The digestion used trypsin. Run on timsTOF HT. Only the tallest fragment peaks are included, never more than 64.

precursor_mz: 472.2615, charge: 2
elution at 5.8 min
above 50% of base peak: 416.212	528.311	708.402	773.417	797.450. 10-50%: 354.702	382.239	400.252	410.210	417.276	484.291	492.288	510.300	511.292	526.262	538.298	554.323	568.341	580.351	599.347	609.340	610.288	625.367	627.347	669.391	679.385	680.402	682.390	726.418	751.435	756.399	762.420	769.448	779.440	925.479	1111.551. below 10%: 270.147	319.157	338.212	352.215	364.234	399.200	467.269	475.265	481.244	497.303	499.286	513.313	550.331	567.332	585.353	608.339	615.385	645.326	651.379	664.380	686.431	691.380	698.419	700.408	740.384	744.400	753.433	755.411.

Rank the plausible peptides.
GLKTQPTAQ 0.99

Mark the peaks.
319.157 (y3 +TAQ); 416.212 (y4 +P); 645.326 (y6 +TQ); 773.417 (y7 +K); 400.252 (b4); 528.311 (b5 +Q); 625.367 (b6 +P); 726.418 (b7 +T); 797.450 (b8 +A); 526.262 (y5-18); 755.411 (y7-18); 756.399 (y7-17); 382.239 (b4-18); 510.300 (b5-18); 511.292 (b5-17); 608.339 (b6-17); 708.402 (b7-18); 354.702 (b7-18(2+)); 779.440 (b8-18); 698.419 (a7)

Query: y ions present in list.
y3, y4, y6 and y7.

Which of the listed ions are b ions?
b4, b5, b6, b7 and b8.